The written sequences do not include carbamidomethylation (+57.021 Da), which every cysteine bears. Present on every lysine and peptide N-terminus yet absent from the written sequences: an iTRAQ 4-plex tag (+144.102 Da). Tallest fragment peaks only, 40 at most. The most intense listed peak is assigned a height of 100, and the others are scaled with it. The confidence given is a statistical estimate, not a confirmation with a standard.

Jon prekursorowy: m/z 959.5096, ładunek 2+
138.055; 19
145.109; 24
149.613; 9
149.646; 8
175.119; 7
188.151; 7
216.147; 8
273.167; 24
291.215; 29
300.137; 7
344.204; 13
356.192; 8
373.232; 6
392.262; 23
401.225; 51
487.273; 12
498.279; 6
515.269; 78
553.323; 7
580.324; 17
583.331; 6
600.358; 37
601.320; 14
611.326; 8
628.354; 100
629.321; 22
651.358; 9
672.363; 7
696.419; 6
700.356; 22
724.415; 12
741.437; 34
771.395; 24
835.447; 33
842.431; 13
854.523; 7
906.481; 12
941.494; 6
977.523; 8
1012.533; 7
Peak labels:
  401.225 b4
  835.447 y7
  291.215 y1
  771.395 b8
  145.109 tag ion
  392.262 y2
  700.356 b7
  629.321 b6
  580.324 y4
  601.320 y12-NH3^2
  842.431 b9
  344.204 b3
  906.481 y8
  651.358 y5
  977.523 y9
  216.147 b1
  188.151 a1
  672.363 a7
  1012.533 b11
  300.137 int(PMA)
  373.232 a4
  498.279 b5
  941.494 b10
Best match: AAGGPMAAAVAAPSAGMTK, very high
Modifications: only the fixed ones; Elemental formula: C76[13C]6H140N22[15N]2O24S2; Precursor mass error: -0.5 ppm; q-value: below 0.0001; From protein: Golgi-associated RAB2B interactor protein 3 (Garin3, Q5STT6); Residues: 346-364; Species: Mus musculus

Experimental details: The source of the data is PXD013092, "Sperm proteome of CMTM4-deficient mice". The biological source of the sample is Mus musculus. Sample conditions: material: sperm; itraq mix: Cmtm4 knockout and wild type. Proteins were cut into peptides with trypsin. Measured on Q Exactive.